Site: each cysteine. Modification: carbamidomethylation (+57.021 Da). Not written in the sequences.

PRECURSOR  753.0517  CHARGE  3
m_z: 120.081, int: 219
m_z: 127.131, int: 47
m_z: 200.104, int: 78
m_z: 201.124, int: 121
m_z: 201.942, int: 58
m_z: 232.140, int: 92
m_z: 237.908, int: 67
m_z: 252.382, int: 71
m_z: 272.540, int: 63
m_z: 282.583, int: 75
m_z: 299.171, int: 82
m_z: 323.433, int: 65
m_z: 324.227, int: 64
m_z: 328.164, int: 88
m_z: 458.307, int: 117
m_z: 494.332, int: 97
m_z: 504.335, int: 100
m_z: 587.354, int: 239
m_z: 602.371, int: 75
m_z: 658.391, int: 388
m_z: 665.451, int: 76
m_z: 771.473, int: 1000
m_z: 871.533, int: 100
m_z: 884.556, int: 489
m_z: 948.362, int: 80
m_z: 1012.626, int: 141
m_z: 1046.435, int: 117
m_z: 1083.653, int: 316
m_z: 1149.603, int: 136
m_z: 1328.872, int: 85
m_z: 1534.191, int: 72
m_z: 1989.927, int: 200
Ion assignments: y2 +GR (232.14); y4 +LL (458.31); y5 +E (587.35); y6 +A (658.39); y7 +L (771.47); y8 +L (884.56); y9 +Q (1012.63); y10 +A (1083.65); b3 +VAQ (299.17); b10 (1046.44); internal AQ (200.10); internal AQQ (328.16)
Best candidate: VAQQCMDGGVQAQLLAELLGR
P(correct): 99%
Share of listed intensity explained: 63%
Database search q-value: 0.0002
Observed mass: 2256.133 Da
Order taken from the database: V1-Q3, Q4-V10, G20-R21

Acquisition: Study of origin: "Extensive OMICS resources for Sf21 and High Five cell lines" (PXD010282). Species in the dataset: Spodoptera frugiperda and Trichoplusia ni. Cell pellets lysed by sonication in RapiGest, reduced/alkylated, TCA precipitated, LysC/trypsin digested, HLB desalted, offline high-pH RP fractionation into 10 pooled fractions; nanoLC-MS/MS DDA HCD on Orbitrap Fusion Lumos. Conditions of this sample: strain: High Five; material: cells; extract: tryptic peptides, high pH reversed-phase prefractionated; method: MaxQuant Andromeda peak list, HCD FTMS. Protein digestion was performed with trypsin. Note that fragments of known charge are reported as if singly charged.